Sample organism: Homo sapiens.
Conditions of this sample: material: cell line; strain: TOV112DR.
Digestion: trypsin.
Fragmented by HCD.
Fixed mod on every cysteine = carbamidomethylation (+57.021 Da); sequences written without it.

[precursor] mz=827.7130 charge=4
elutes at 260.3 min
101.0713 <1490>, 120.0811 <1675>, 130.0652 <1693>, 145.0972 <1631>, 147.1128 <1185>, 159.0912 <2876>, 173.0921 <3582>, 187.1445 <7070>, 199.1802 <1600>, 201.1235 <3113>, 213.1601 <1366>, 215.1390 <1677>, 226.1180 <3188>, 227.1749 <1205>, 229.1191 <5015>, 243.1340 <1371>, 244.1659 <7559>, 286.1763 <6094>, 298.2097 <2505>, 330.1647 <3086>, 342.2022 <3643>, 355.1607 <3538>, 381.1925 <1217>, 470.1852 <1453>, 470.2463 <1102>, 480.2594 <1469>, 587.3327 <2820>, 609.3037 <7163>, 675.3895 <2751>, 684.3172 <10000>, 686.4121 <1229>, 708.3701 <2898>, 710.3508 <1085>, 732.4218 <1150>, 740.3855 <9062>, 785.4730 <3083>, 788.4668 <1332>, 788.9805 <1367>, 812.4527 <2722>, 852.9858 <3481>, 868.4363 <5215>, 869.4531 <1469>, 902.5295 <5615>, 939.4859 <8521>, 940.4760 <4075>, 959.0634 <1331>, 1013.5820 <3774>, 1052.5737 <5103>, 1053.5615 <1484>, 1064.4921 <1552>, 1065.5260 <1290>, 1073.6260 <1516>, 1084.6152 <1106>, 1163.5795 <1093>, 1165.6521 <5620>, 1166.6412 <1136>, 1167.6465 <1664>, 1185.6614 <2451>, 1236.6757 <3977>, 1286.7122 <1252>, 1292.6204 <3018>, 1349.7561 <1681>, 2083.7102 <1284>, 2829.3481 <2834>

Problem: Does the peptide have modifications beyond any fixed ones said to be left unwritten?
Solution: No, none.

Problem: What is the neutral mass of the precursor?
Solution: 3306.823 Da [(m/z − 1.00728) × 4].

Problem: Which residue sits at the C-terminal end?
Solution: Residue: arginine (R).

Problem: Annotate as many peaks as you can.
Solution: 740.39 -> y6+, 868.44 -> y7+, 939.49 -> y8+, 470.25 -> y8++, 1052.57 -> y9+, 1165.65 -> y10+, 1236.68 -> y11+, 1349.76 -> y12+, 675.39 -> y12++, 788.47 -> y14++, 852.99 -> y15++, 902.53 -> y16++, 959.06 -> y17++, 215.14 -> b2+, 330.16 -> b3+, 684.32 -> b6+, 1064.49 -> b9+, 1163.58 -> b10+, 1292.62 -> b11+, 187.14 -> a2+, 199.18 -> internal IL-CO, 201.12 -> internal ID-CO, 213.16 -> internal VL, 226.12 -> internal PQ, 227.17 -> internal IL, 229.12 -> internal ID, 243.13 -> internal EI, 298.21 -> internal LLA, 342.20 -> internal EVL, 355.16 -> internal PQE, 381.19 -> internal PPW, 470.19 -> internal DPQE, 480.26 -> internal PPWV, 609.30 -> internal PPWVE, 708.37 -> internal PPWVEV, 101.07 -> imm(Q), 159.09 -> imm(W)

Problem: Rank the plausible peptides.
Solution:
- TIDPQEPPWVEVLVEILLALLAQPSHLMR (confident, 99%)

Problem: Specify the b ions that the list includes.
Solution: b2, b3, b6, b9, b10 and b11.

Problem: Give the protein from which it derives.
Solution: Myb-binding protein 1A (MYBBP1A, Q9BQG0), residues 639 to 667.